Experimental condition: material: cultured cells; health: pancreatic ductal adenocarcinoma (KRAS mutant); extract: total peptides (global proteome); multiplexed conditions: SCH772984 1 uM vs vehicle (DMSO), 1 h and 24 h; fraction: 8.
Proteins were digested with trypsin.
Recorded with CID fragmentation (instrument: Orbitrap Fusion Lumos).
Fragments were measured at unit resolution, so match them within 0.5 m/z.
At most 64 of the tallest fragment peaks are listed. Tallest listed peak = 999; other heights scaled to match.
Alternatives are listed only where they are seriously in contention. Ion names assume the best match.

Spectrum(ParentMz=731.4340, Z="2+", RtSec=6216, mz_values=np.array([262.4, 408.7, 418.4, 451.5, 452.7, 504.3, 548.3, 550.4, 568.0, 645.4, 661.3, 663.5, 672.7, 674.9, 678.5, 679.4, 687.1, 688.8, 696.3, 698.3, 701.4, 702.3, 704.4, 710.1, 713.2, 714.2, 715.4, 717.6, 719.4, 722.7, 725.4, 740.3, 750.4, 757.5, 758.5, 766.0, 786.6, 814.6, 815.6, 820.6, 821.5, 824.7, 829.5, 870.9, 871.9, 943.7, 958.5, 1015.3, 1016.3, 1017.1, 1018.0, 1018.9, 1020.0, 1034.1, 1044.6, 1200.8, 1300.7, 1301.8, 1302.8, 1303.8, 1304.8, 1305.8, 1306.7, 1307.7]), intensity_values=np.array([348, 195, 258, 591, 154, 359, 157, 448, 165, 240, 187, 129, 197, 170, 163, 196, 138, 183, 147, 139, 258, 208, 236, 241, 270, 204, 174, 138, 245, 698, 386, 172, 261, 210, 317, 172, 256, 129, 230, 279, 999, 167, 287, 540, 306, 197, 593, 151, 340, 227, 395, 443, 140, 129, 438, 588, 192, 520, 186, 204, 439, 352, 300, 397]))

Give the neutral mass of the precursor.
Taking the proton mass 1.00728 off the m/z and then multiplying by 2 gives 1460.853 Da.

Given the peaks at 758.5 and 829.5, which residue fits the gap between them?
The interval measures 71.0 and matches alanine (A), residue mass 71.0.

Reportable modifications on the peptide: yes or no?
Yes. To report: a TMTpro tag on the N-terminus.

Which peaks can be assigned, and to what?
418.4 = b1, 504.3 = a2 or y4, 645.4 = b3, 704.4 = y6, 722.7 = precursor-H2O^2, 758.5 = b4, 829.5 = b5, 958.5 = b6, 1044.6 = y9, 1200.8 = b8

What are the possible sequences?
[+304.2071]-LNLIAELESR
Reliability: almost certain, 99%

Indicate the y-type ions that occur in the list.
y6 and y9.

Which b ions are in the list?
b1, b3, b4, b5, b6 and b8.

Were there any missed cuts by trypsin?
No missed sites.

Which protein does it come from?
Surfeit locus protein 1 (SURF1, Q15526), residues 88 to 97.